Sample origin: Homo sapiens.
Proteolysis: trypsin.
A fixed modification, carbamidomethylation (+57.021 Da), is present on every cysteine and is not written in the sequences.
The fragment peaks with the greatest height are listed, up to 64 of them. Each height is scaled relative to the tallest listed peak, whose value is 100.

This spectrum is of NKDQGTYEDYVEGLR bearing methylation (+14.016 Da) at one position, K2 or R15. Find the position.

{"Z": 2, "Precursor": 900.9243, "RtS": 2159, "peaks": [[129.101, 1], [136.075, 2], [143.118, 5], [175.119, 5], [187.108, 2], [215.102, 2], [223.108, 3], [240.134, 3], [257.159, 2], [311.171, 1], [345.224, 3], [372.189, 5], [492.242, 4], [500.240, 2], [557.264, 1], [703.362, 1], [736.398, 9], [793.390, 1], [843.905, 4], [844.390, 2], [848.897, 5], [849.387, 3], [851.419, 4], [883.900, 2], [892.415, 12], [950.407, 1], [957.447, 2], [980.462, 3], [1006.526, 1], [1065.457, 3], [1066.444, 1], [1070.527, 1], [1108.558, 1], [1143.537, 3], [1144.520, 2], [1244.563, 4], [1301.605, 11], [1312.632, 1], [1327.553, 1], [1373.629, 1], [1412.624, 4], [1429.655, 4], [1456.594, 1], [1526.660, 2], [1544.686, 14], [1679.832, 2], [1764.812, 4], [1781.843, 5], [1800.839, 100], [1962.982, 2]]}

Take y6 at 736.398, y11 at 1301.605 and y13 at 1544.686: this evidence fits K2 and not R15. K2 carries the modification: NK(me)DQGTYEDYVEGLR.

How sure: 90%
Labelled peaks: 136.075 is immonium Y | 175.119 is y1 | 240.134 is b2-NH3 | 257.159 is b2 | 345.224 is y3 | 372.189 is b3 | 500.240 is b4 | 557.264 is b5 | 736.398 is y6 | 843.905 is y14 2+ | 851.419 is y7 | 892.415 is prec-NH3 2+ | 950.407 is b8 | 980.462 is y8 | 1065.457 is b9 | 1143.537 is y9 | 1244.563 is y10 | 1301.605 is y11 | 1412.624 is y12-NH3 | 1429.655 is y12 | 1456.594 is b12 | 1526.660 is y13-H2O | 1544.686 is y13 | 1800.839 is prec